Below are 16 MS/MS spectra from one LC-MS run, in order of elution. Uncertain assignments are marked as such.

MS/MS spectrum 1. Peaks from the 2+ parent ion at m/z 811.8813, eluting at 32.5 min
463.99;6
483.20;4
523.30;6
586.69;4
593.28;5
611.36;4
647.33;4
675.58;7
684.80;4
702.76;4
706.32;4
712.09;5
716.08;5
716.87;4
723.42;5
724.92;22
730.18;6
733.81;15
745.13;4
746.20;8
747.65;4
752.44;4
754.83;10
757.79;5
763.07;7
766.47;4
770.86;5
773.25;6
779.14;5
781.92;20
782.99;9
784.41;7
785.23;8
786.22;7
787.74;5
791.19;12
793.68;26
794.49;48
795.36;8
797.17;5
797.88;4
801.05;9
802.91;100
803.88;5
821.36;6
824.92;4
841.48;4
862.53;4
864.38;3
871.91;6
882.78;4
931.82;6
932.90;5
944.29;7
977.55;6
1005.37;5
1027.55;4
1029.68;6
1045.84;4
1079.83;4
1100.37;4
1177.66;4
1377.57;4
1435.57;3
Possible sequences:
1. [Carbamidomethyl]-YAEERDRAEAEAR | 0.20
2. YAEE[Carbamidomethyl]RDRAEAEAR | 0.10
3. YAE[Carbamidomethyl]ERDRAEAEAR | 0.10
4. something unlisted | 0.60
Fragment assignments for the leading candidate:
802.91 parent-H2O 2+
724.92 b12 2+
785.23 y7-NH3
784.41 y7-H2O
977.55 b7
821.36 b6
1377.57 b11
1177.66 b9
706.32 b5

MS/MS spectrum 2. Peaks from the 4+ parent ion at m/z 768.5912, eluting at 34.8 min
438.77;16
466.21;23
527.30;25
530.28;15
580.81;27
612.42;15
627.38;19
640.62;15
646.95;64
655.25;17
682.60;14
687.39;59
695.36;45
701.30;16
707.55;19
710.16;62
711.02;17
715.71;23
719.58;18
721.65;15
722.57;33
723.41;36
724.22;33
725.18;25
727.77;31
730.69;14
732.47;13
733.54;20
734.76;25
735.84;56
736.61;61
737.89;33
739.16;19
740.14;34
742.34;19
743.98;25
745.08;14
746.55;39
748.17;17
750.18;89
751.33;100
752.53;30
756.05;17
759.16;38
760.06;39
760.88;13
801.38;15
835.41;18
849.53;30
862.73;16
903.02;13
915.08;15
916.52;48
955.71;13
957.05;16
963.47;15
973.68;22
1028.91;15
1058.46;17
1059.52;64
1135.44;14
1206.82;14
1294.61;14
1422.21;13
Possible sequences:
1. KQDDADQDMMMAGM[Oxidation]ASQAAQEAEINARK isolated at M+1 | 0.20
2. KQDDADQDMMM[Oxidation]AGMASQAAQEAEINARK isolated at M+1 | 0.10
3. KQDDADQDMM[Oxidation]MAGMASQAAQEAEINARK isolated at M+1 | 0.05
4. something unlisted | 0.65
Fragment assignments for the leading candidate:
916.52 b8
743.98 y14 2+
655.25 b6-H2O or b11 2+
1058.46 y9
801.38 y7 or b7
530.28 a5 or y9 2+
1135.44 b21 2+ or y21 2+

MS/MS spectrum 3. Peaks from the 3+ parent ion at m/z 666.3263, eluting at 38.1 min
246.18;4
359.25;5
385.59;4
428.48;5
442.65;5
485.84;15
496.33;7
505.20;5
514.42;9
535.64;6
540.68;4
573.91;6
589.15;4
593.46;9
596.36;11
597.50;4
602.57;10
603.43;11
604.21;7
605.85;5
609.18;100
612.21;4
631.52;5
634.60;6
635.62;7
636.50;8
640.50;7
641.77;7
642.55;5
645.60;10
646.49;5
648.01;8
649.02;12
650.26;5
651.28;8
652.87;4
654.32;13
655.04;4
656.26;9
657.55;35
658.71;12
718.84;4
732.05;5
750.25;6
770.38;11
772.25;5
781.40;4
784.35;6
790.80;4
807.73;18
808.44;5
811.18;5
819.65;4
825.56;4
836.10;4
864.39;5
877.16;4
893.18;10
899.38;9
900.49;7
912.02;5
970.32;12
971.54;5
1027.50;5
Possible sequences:
1. DGTRKPVTD[Carbamidomethyl]AENC[Carbamidomethyl]HLAR | 0.20
2. DGTRK[Carbamidomethyl]PVTDAENC[Carbamidomethyl]HLAR | 0.20
3. [Carbamidomethyl]-DGTRKPVTDAENC[Carbamidomethyl]HLAR | 0.20
4. DGTRKPVTDAE[Carbamidomethyl]NC[Carbamidomethyl]HLAR | 0.05
5. something unlisted | 0.35
Fragment assignments for the leading candidate:
609.18 y15 3+
485.84 y8 2+
970.32 y8
770.38 y6
656.26 y5
899.38 y7
514.42 b9 2+
496.33 y4
784.35 y13 2+
912.02 b16 2+
1027.50 b9
359.25 y3

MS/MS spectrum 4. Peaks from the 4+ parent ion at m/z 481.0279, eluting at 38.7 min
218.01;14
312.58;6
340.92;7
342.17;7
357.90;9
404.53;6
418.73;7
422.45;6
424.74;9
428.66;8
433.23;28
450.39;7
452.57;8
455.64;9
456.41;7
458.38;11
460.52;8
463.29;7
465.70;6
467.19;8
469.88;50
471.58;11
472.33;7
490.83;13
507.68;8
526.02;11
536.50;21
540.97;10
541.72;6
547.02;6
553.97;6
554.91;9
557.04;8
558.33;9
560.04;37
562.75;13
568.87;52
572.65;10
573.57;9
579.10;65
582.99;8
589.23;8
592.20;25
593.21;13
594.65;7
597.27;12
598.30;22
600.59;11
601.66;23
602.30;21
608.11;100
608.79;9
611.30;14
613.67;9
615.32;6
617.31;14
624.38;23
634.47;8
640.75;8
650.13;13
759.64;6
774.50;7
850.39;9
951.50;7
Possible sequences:
1. VSIRPAPETVKKPQD[Carbamidomethyl]AK | 0.50
2. VSIRPAPETVK[Carbamidomethyl]KPQDAK | 0.10
3. VSIRPAPETVKK[Carbamidomethyl]PQDAK | 0.10
4. something unlisted | 0.30
Fragment assignments for the leading candidate:
608.11 y16 3+
579.10 y15 3+
568.87 b15 3+
624.38 b6
598.30 y5-NH3
536.50 y9 2+
218.01 y2
597.27 y5-H2O
526.02 b10 2+
850.39 b8
951.50 b9
615.32 y5

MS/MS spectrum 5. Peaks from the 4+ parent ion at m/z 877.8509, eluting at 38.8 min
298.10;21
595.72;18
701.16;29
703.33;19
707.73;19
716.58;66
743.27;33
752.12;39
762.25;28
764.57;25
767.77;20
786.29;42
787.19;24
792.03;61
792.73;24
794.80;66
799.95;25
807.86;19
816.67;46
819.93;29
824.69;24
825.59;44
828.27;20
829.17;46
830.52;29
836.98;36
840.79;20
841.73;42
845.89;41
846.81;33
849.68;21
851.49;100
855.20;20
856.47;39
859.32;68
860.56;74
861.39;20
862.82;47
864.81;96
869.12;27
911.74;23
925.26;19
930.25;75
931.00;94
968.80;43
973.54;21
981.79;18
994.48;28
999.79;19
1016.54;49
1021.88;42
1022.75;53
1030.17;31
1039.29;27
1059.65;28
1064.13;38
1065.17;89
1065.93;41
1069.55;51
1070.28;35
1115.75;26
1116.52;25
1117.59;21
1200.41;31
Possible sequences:
1. QWEC[Carbamidomethyl]DGENDC[Carbamidomethyl]HDQSDEAPKNPHC[Carbamidomethyl]TSPEHK isolated at M+1 | 0.95
Calculated monoisotopic mass: 3506.3582 Da; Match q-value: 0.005; Protein: Prolow-density lipoprotein receptor-related protein 1 (LRP1, A0A8C0S9N5); Residues the ladder does not order: Q1-W2, E3-C4, D5-G6, E7-N8, D9-D12, Q13-D15, E16-K29
Fragment assignments:
1065.17 y27 3+
716.58 b11 2+ or y12 2+
816.67 y14 2+
968.80 y25 3+
830.52 y21 3+
701.16 b5-H2O
1039.29 y18 2+ or b17 2+
911.74 y23 3+
298.10 b2-NH3
981.79 y17 2+

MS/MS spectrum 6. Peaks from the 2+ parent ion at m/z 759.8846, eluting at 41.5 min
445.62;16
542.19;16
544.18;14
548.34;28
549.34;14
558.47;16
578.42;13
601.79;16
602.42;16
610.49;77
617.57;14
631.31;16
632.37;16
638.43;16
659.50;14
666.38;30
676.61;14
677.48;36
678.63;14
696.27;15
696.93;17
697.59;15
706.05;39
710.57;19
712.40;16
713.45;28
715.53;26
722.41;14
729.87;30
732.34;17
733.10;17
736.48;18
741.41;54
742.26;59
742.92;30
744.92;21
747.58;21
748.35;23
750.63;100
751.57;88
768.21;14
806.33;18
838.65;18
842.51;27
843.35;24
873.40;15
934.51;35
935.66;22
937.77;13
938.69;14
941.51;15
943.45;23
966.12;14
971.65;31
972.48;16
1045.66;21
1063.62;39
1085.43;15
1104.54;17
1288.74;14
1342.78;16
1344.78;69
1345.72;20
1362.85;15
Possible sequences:
1. [Carbamidomethyl]-IEREKEELMER | 0.45
2. IE[Carbamidomethyl]REKEELMER | 0.20
3. something unlisted | 0.35
Fragment assignments for the leading candidate:
750.63 parent-H2O 2+
610.49 y9 2+
1344.78 b10
1063.62 y8
677.48 y5
934.51 y7
971.65 b7
713.45 b5
548.34 y4
842.51 b6
935.66 y7 iso1
1345.72 b10 iso1
806.33 y6
972.48 b7 iso1
678.63 y5 iso1

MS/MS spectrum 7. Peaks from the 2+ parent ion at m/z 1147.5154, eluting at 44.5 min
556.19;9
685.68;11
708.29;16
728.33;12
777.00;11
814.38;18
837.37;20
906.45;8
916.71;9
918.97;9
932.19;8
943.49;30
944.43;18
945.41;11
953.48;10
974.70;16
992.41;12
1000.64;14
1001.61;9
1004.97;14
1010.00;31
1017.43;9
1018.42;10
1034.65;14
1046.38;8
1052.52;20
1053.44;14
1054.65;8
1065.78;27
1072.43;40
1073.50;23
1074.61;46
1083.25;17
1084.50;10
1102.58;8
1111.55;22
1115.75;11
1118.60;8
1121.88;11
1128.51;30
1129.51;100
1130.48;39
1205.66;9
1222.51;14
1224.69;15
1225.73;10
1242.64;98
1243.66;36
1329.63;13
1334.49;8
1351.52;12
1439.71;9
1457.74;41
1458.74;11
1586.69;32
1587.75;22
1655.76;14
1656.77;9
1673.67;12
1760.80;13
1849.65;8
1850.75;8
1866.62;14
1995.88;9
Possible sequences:
1. [Carbamidomethyl]-KLEKEEEEGISQESSEEEQ | 0.60
2. something unlisted | 0.40
Fragment assignments:
1129.51 b9
1242.64 b10
1074.61 b18 2+
1457.74 b12
1072.43 b8
1130.48 b9 iso1
1243.66 b10 iso1
1586.69 b13
1010.00 b17 2+
943.49 b7
1073.50 b8 iso1
1587.75 b13 iso1
1111.55 b9-H2O
1052.52 y9
837.37 y7
814.38 b6
944.43 b7 iso1
708.29 y6
1224.69 b10-H2O
1053.44 y9 iso1
1655.76 b14-H2O
1222.51 y11
1329.63 b11
1760.80 b15
1351.52 y12
1673.67 b14
1458.74 b12 iso1
1225.73 b10-H2O iso1
1439.71 b12-H2O
1995.88 y17
1334.49 y12-NH3

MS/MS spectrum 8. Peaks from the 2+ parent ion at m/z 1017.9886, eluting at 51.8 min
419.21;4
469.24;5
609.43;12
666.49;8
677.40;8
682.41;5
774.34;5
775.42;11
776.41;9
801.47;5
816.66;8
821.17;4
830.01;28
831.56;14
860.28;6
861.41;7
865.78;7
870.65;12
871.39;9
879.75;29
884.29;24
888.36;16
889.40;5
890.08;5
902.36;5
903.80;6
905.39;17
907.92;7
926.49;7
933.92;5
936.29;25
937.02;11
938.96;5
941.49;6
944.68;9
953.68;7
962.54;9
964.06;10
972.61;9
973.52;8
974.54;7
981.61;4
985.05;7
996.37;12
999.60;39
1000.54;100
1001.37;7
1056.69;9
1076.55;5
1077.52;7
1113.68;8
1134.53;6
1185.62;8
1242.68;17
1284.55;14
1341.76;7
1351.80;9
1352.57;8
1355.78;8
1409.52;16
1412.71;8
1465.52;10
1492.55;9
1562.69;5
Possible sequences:
1. QQTQHAVEGDC[Carbamidomethyl]DIH[Carbamidomethyl]VLK | 0.50
2. QQTQHAVEGDC[Carbamidomethyl]D[Carbamidomethyl]IHVLK | 0.15
3. QQTQHAVEGD[Carbamidomethyl]C[Carbamidomethyl]DIHVLK | 0.05
4. something unlisted | 0.30
Fragment assignments for the leading candidate:
905.39 b8-NH3
1242.68 y10
888.36 b15 2+
775.42 b7-H2O or y13 2+
1465.52 b13-NH3
1056.69 y8
962.54 b9-NH3
1113.68 y9
677.40 b6-NH3
1412.71 y12
666.49 y5
1341.76 y11
1077.52 b10-NH3
941.49 y7
890.08 y15 2+
1076.55 b10-H2O
469.24 b4-NH3

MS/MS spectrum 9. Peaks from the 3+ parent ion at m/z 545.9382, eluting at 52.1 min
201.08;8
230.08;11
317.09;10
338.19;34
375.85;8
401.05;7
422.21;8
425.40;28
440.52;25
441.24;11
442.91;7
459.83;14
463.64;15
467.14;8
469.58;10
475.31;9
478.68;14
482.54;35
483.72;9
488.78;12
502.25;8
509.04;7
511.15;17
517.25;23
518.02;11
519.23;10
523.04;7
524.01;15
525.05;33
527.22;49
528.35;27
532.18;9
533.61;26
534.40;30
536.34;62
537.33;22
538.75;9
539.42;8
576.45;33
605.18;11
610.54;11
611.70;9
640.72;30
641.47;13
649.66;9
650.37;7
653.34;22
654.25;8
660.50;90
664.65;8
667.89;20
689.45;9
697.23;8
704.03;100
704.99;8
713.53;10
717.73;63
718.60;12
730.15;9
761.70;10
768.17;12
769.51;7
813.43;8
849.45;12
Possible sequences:
1. [Carbamidomethyl]-GDSPASSKPVSIDYR | 0.55
2. GD[Carbamidomethyl]SPASSKPVSIDYR | 0.30
3. something unlisted | 0.15
Fragment assignments for the leading candidate:
704.03 y13 2+
660.50 y12 2+
338.19 y2
576.45 y10 2+
425.40 y7 2+
653.34 y5
849.45 y7
230.08 b2
317.09 b3
761.70 y14 2+
467.14 b5-H2O
654.25 y5 iso1
442.91 b9 2+

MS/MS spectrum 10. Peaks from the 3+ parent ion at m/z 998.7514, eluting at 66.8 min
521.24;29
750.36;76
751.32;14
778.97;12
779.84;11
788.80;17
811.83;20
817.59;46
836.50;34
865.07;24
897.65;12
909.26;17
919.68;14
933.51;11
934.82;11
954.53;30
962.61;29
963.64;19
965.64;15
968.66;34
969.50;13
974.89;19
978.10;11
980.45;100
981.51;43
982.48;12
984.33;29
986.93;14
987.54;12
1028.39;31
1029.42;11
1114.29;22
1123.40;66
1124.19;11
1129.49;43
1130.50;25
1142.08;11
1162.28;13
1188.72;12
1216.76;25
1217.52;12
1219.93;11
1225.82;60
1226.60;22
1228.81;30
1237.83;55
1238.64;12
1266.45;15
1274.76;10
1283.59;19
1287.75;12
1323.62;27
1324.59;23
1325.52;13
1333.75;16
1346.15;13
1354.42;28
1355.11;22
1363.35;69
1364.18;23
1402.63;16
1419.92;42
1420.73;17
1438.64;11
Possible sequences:
1. [Carbamidomethyl]-VIC[Carbamidomethyl]DGAYRPVC[Carbamidomethyl]AHDGHTYDNDC[Carbamidomethyl]WR | 0.55
2. something unlisted | 0.45
Fragment assignments:
750.36 y5
1363.35 y22 2+
1123.40 b19 2+
1225.82 y20 2+
1237.83 b21 2+
817.59 y20 3+
1129.49 y8
1419.92 y23 2+
836.50 b7 or b14 2+
1028.39 y7
1228.81 b21-H2O 2+
521.24 y3
984.33 b17 2+
1323.62 y10
1130.50 y8 iso1
865.07 b15 2+
1324.59 y10 iso1
909.26 y22 3+
788.80 y12 2+
1266.45 y9
751.32 y5 iso1
1188.72 b10
778.97 b13 2+
933.51 b16 2+
1438.64 y11
1029.42 y7 iso1

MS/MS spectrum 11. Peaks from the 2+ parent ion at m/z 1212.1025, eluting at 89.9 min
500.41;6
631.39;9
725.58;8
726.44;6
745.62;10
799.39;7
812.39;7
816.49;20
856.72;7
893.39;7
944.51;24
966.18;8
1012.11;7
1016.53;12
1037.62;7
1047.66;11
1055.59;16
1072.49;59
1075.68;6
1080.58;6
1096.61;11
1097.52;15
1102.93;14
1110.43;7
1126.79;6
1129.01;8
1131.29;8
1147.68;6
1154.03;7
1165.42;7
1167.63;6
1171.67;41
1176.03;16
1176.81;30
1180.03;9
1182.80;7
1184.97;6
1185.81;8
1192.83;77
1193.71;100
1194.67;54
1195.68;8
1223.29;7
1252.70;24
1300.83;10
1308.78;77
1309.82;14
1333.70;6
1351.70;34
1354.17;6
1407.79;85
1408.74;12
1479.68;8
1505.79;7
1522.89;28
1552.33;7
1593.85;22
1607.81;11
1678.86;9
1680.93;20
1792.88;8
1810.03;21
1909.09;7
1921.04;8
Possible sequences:
1. SIEANVESADVHVQQANQQLSR | 0.99
Calculated monoisotopic mass: 2422.1837 Da; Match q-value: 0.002; Residues the ladder does not order: S1-E3, Q19-R22
Fragment assignments:
1407.79 y12
1308.78 y11
1072.49 y9
1171.67 y10
1351.70 b13
1522.89 y13
944.51 y8
1252.70 b12
1593.85 y14
1810.03 y16
1680.93 y15
816.49 y7
1055.59 y9-NH3
1097.52 b11-H2O
1309.82 y11 iso1
1408.74 y12 iso1
1016.53 b10
1047.66 y19 2+
1607.81 b15
745.62 y6
631.39 y5
1678.86 b16
1792.88 b17
1479.68 b14
1921.04 b18
799.39 y7-NH3
1909.09 y17
1012.11 y18 2+
1505.79 y13-NH3
812.39 b8-H2O
1333.70 b13-H2O

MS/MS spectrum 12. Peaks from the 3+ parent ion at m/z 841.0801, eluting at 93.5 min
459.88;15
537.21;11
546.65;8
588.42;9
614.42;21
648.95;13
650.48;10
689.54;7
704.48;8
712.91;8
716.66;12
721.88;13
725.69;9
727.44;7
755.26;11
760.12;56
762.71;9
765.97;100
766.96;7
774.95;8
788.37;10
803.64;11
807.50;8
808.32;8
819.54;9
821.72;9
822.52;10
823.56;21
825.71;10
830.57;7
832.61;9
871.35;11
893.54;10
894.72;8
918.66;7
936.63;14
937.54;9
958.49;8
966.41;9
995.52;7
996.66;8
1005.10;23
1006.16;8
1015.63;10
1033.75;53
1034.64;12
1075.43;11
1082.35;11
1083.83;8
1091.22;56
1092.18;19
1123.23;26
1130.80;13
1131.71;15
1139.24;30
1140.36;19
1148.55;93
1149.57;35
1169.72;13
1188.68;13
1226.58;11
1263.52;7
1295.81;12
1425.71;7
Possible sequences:
1. IINN[Deamidated]GHSFNVEFDDSQDKTVLK | 0.85
2. IINNGHSFN[Deamidated]VEFDDSQDKTVLK | 0.05
Calculated monoisotopic mass: 2520.2132 Da; Protein: Carbonic anhydrase (CA2, A0A8C0MM32); Residues the ladder does not order: S7-F8, S15-D17, K18-V20, L21-K22
Fragment assignments for the leading candidate:
765.97 y20 3+
1148.55 y10
1091.22 y19 2+
1033.75 y9 or y18 2+
1149.57 y10 iso1
1139.24 y20-H2O 2+
1005.10 y17 2+
1131.71 b20 2+
459.88 y8 2+
936.63 y16 2+
721.88 b19 3+ or y19-H2O 3+
1295.81 y11
1082.35 b19 2+ or y19-H2O 2+
1226.58 b11
803.64 y21 3+
650.48 b6
1015.63 y9-H2O
819.54 y14 2+
588.42 y5
762.71 y13 2+
958.49 b17-H2O 2+
712.91 y12 2+
918.66 y8
689.54 y18 3+

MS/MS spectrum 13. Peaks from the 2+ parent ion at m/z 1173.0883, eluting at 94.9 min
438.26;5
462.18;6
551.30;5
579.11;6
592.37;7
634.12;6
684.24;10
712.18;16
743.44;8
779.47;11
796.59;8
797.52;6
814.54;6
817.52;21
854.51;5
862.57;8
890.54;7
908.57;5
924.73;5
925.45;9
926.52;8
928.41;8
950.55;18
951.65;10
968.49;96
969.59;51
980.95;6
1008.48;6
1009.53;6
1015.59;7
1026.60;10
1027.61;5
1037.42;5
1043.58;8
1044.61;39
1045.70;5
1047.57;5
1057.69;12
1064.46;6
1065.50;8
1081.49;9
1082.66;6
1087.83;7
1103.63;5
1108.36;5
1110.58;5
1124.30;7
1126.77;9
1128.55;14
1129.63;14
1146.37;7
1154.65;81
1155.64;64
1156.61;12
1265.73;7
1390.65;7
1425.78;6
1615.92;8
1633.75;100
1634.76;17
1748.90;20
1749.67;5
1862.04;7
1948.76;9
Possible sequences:
1. SPVISIDPPSSTVQQGQD[Carbamidomethyl]ASFK | 0.25
2. SPVISIDPPSSTVQQGQDASFK[Carbamidomethyl] | 0.05
3. something unlisted | 0.70
Fragment assignments for the leading candidate:
1633.75 y15
817.52 y15 2+
1748.90 y16
1634.76 y15 iso1
712.18 b7
1129.63 y21 2+
684.24 a7
1081.49 y20 2+
1948.76 y18
1065.50 y9
1390.65 b14-H2O
1265.73 y11
1146.37 y10-H2O
579.11 b6-H2O

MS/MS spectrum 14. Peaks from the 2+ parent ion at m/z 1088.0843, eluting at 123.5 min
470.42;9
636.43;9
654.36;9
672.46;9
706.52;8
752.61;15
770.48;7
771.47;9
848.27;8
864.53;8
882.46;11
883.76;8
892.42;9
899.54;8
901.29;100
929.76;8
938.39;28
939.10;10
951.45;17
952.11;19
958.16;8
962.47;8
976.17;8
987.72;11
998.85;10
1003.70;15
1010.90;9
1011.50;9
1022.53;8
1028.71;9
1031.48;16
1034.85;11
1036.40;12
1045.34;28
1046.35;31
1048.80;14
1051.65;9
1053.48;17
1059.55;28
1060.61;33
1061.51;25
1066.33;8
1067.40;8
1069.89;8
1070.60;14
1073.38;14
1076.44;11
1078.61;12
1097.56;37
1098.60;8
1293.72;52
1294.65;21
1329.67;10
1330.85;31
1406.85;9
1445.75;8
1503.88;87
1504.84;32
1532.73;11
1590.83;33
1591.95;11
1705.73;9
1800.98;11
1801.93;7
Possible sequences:
1. [Carbamidomethyl]-SETPLSPLPVPTEEGNPLLK | 0.45
2. SE[Carbamidomethyl]TPLSPLPVPTEEGNPLLK | 0.25
3. something unlisted | 0.30
Fragment assignments for the leading candidate:
901.29 y17 2+
1503.88 y14
1293.72 y12
1097.56 y10
1060.61 b10-H2O
1590.83 y15
1504.84 y14 iso1
1061.51 b10-H2O iso1
1294.65 y12 iso1
951.45 a9 or y18 2+
752.61 y14 2+
1078.61 b10
882.46 b8
1800.98 y17
1591.95 y15 iso1
654.36 b6-H2O
1705.73 b16
1406.85 y13
672.46 b6
470.42 y4
1098.60 y10 iso1
864.53 b8-H2O
899.54 y8
1801.93 y17 iso1
770.48 y7

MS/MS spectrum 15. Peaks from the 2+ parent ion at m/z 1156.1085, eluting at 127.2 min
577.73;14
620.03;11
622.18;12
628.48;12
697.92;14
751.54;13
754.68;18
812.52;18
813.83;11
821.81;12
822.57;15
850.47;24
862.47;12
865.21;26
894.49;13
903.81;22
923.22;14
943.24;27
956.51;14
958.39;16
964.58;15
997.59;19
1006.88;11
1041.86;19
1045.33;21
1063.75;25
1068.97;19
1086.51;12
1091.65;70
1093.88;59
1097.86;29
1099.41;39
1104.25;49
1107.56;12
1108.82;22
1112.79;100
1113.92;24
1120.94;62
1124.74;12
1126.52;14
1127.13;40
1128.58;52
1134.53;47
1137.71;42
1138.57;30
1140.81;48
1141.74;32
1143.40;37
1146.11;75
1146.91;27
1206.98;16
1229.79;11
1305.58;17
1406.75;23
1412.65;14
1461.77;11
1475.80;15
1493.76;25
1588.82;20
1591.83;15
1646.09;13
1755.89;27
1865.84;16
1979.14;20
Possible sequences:
1. ALLQEFDSTVLNKENYIQGK isolated at M+1 | 0.99
Calculated monoisotopic mass: 2309.1903 Da; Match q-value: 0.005; Protein: Kinesin-like protein (KIF23, A0A8C0YX46); Residues the ladder does not order: A1-L2, L3-Q4, F6-D7, V10-E14, N15-Y16, Q18-K20
Fragment assignments:
1146.11 parent-H2O 2+
1755.89 y15
943.24 y16 2+
1063.75 y18 2+
1493.76 y13
1406.75 y12
1588.82 b14
1979.14 b17
1305.58 y11
1865.84 b16
1591.83 y14-NH3
1475.80 y13-H2O
1086.51 b10-H2O

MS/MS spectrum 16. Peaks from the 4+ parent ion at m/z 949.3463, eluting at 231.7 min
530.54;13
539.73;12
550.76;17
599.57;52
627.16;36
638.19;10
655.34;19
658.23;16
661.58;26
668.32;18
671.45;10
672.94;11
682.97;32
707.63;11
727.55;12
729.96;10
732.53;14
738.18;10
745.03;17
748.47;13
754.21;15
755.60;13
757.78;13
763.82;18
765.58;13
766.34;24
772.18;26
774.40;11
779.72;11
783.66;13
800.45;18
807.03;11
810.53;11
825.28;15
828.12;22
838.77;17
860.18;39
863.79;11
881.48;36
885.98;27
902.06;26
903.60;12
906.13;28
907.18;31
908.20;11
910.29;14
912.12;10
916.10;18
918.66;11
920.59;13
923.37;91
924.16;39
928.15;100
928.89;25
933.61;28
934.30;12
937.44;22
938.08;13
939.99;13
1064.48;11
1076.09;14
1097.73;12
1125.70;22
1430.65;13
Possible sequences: unidentified

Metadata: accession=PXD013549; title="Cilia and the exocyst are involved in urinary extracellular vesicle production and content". Organism(s): Canis lupus familiaris. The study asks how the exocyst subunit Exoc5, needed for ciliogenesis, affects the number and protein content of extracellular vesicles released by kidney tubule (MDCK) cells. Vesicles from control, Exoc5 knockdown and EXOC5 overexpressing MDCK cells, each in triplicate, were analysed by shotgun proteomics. Sample conditions: strain: MDCK; material: extracellular vesicles from conditioned medium; medium: MEM with 5% exosome-depleted FBS; extract: ultracentrifugation pellet, tryptic digest. Cleaved with trypsin. The experiment used LTQ Orbitrap Elite as its mass spectrometer. MS2 resolution: low (0.5 m/z tolerance).